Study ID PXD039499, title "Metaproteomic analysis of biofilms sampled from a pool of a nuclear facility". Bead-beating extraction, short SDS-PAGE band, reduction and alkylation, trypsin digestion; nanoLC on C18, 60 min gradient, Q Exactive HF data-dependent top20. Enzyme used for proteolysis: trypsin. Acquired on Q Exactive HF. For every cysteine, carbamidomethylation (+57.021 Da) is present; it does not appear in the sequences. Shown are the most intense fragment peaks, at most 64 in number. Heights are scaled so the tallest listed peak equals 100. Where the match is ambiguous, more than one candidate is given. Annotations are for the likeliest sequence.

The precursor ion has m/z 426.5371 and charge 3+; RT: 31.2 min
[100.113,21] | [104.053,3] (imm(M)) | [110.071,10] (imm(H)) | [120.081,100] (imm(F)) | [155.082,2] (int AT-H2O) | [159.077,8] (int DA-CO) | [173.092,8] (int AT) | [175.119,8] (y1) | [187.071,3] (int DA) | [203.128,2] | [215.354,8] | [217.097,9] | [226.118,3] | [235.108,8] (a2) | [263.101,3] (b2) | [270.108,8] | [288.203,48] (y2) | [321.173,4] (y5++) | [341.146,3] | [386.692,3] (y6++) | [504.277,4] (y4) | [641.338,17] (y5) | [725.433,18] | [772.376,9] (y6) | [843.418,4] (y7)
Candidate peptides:
* FDATAMHTDLR, 99%
Mods: none; Matched intensity: 77%; Cleavages seen: 7 of 10